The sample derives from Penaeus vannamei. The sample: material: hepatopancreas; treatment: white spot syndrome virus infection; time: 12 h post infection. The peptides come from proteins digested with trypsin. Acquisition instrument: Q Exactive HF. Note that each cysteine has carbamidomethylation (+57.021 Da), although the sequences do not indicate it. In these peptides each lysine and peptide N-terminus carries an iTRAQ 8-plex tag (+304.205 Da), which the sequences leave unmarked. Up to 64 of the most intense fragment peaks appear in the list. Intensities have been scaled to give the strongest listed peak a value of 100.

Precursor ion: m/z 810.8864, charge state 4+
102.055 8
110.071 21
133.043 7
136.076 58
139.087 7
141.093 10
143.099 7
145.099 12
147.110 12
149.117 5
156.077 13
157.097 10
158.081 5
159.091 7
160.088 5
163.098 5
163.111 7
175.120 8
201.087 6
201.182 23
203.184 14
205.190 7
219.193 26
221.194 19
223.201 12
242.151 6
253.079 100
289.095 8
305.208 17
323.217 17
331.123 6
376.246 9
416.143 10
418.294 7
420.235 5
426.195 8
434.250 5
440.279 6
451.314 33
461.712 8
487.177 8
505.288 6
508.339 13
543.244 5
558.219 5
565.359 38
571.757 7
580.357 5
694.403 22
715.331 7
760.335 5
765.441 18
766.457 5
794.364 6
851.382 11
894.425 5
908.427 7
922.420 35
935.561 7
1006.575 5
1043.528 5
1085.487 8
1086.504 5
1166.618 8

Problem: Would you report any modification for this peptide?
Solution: No reportable modification.

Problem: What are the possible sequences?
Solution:
- AECEGAYGSSAITDNMICAGLAEGGK - secure

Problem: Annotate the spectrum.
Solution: 136.076 imm(Y), 565.359 y3, 922.420 b6, 451.314 y1, 694.403 y4, 765.441 y5, 508.339 y2, 851.382 b5, 376.246 b1, 102.055 imm(E), 1085.487 b7, 1166.618 y9, 289.095 int. CAG, 133.043 imm(C(cam)), 935.561 y7, 331.123 int. TDN, 242.151 int. AGL, 505.288 b2, 794.364 b4, 1006.575 y8, 894.425 a6

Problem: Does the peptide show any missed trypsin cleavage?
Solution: Zero.